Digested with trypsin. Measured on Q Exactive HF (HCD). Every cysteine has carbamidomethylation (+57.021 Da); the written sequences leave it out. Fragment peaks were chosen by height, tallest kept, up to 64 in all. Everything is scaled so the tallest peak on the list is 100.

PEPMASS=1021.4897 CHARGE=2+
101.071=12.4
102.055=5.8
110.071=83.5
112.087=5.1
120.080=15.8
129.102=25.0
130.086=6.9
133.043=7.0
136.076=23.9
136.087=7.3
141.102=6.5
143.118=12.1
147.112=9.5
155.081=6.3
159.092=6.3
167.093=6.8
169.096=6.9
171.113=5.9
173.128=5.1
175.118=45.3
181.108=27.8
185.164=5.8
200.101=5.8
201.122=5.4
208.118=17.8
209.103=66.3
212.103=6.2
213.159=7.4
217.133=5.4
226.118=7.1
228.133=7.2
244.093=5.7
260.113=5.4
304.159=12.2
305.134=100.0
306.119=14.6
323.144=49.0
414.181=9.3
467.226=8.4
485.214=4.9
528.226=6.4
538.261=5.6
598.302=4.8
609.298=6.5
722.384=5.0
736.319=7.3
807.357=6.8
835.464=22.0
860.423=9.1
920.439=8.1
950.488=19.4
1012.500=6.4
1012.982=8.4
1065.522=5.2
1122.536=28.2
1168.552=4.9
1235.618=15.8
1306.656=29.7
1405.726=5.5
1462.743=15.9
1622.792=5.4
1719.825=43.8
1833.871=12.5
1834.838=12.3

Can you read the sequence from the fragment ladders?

The 2+ precursor ion, m/z 1021.4897, has neutral mass 2040.965 Da.

Start at 19.018 (water plus a proton) and follow the y series from the C-terminus:
y1 175.118: +156.100 = R
y2 304.159: +129.041 = E
y3 467.226: +163.067 = Y
y4 538.261: +71.035 = A
y5 609.298: +71.037 = A
y6 722.384: +113.086 = L/I
y7 835.464: +113.080 = L/I
y8 950.488: +115.024 = D
y9 1065.522: +115.034 = D
y10 1122.536: +57.014 = G
y11 1235.618: +113.082 = L/I
y12 1306.656: +71.038 = A
y13 1405.726: +99.070 = V
y14 1462.743: +57.017 = G
y15 1622.792: +160.049 = C(+57.02)
y16 1719.825: +97.033 = P
y17 1833.871: +114.046 = N
Delta (MH+ - last y): 208.10 = a gap that may be A + H (this step gives no order)

The b ladder begins at 1.007 (a proton) and is read from the N-terminus:
b2 209.103: +208.096 = a gap that may be A + H (this step gives no order)
b3 323.144: +114.041 = N
b 736.319: +413.175 = residues left unassigned
b 807.357: +71.038 = A
b 920.439: +113.082 = L/I

From these steps alone: [208.096]NPCGVALGDDLLAAYER. I and L are not distinguished.

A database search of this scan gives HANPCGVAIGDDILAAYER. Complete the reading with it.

208.096: HA, 208.096 by calculation
The peptide's calculated mass is 2040.969 Da.

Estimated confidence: secure
Identified fragments:
  102.06 imm. E
  110.07 imm. H
  112.09 imm. R-NH3
  133.04 imm. C(cam)
  136.08 imm. Y
  143.12 internal VA-CO
  171.11 internal VA
  175.12 y1
  181.11 a2
  209.10 b2
  212.10 internal NP
  228.13 internal GVA
  304.16 y2
  305.13 b3-H2O
  306.12 b3-NH3
  323.14 b3
  414.18 internal PCGV
  467.23 y3
  485.21 internal PCGVA
  538.26 y4
  598.30 internal PCGVAI
  609.30 y5
  722.38 y6
  736.32 b7
  807.36 b8
  835.46 y7
  860.42 y16(2+)
  920.44 b9
  950.49 y8
  1012.50 precursor-H2O(2+)
  1012.98 precursor-NH3(2+)
  1065.52 y9
  1122.54 y10
  1235.62 y11
  1306.66 y12
  1405.73 y13
  1462.74 y14
  1622.79 y15
  1719.83 y16
  1833.87 y17